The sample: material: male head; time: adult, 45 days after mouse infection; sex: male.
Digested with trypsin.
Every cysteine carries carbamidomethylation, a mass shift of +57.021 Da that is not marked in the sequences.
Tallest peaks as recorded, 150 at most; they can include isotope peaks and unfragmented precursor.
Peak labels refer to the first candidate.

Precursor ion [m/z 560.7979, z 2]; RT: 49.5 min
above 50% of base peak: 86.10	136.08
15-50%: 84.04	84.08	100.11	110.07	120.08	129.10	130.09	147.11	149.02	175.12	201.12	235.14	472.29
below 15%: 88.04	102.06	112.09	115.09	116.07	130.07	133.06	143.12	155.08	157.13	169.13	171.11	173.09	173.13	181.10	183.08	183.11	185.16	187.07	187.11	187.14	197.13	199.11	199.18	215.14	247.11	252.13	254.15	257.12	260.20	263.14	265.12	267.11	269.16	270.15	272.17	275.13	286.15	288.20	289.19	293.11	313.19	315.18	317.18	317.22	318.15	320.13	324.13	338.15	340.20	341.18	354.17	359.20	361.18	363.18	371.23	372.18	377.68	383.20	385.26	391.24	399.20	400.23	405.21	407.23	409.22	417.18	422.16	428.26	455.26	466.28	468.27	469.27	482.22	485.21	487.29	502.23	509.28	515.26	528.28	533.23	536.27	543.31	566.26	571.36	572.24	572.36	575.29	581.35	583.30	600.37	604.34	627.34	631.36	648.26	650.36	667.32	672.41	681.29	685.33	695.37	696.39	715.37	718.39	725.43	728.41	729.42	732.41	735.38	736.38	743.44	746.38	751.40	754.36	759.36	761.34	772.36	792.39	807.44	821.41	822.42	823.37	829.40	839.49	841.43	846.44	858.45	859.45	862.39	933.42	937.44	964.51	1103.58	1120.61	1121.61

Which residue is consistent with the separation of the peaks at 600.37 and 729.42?
Subtraction gives 129.05, which matches the residue mass of glutamate (E) (129.04).

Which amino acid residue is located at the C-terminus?
Lysine, i.e. K.

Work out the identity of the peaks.
imm. E-H2O 84.04
imm. K-NH3 84.08
imm. L/I 86.10
imm. E 102.06
y1-H2O 129.10
y1-NH3 130.09
imm. Y 136.08
y1 147.11
y2-NH3 201.12
a2 235.14
int PTA-H2O 252.13
b2 263.14
int PTA 270.15
y3 289.19
int PTAA 341.18
int EEL 372.18
int YEE 422.16
y5 487.29
y6 600.37
y7 729.42
y8-NH3 841.43
y8 858.45
y8 isotope 859.45

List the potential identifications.
#1 VYEELPTAAK - 0.99